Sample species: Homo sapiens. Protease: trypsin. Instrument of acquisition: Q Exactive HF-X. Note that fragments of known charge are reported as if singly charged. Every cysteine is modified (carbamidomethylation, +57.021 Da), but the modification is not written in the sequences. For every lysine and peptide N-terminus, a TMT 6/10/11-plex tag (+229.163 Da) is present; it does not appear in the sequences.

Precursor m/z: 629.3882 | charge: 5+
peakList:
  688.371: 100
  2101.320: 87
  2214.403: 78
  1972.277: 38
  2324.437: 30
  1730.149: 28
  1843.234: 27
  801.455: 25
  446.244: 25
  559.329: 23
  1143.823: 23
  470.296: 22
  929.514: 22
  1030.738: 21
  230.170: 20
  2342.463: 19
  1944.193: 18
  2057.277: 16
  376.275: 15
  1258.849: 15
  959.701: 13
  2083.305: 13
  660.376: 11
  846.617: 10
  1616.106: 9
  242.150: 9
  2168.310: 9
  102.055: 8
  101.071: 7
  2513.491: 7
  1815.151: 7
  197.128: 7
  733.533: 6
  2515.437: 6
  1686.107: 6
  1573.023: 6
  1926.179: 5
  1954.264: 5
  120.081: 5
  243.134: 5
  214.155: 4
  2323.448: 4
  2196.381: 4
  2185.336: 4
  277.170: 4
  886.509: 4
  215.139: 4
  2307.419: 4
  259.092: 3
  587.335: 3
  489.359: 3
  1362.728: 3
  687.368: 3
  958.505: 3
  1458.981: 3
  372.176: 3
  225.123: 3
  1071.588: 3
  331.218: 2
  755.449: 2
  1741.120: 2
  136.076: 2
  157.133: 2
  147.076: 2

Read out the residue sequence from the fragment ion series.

Precursor m/z 629.3882, charge 5+, neutral mass 3141.905 Da.

y ladder, read from the C-terminal end, beginning with water plus a proton (19.018):
y1 376.275: +357.257 = K(+229.16)
y2 733.533: +357.258 = K(+229.16)
y3 846.617: +113.084 = L/I
y4 959.701: +113.084 = L/I
y5 1030.738: +71.037 = A
y6 1143.823: +113.085 = L/I
y7 1258.849: +115.026 = D
y8 1616.106: +357.257 = K(+229.16)
y9 1730.149: +114.043 = N
y10 1843.234: +113.085 = L/I
y11 1972.277: +129.043 = E
y12 2101.320: +129.043 = E
y13 2214.403: +113.083 = L/I
y14 2342.463: +128.060 = Q
Remaining mass between the last y ion and MH+: 800.45 = unidentified residues

Stepping through the b ions from the N-terminus, beginning from a proton (1.007):
b1 331.218: +330.211 = T with the terminal +229.16
b2 446.244: +115.026 = D
b3 559.329: +113.085 = L/I
b4 688.371: +129.042 = E
b5 801.455: +113.084 = L/I
b6 929.514: +128.059 = Q

The sequence assigned to this spectrum is TDLEIQIEELNKDLALLKK, and its computed mass is 3141.904 Da. The steps do not tell L from I, so the letters chosen there are not shown by the ladders.

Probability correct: 99%
Interpreted peaks: 688.371 = b4 | 2101.320 = y12 | 2214.403 = y13 | 1972.277 = y11 | 2324.437 = y14-H2O | 1730.149 = y9 | 1843.234 = y10 | 801.455 = b5 | 446.244 = b2 | 559.329 = b3 | 1143.823 = y6 | 929.514 = b6 | 1030.738 = y5 | 230.170 = intact tag | 2342.463 = y14 | 376.275 = y1 | 1258.849 = y7 | 959.701 = y4 | 2083.305 = y12-H2O | 660.376 = a4 | 846.617 = y3 | 1616.106 = y8 | 242.150 = internal IQ | 102.055 = imm(E) | 101.071 = imm(Q) | 733.533 = y2 | 1954.264 = y11-H2O | 243.134 = internal LE | 214.155 = internal IQ-CO | 2196.381 = y13-H2O | 215.139 = internal LE-CO | 259.092 = internal EE | 587.335 = internal NKD | 372.176 = internal IEE | 225.123 = internal LE-H2O | 331.218 = b1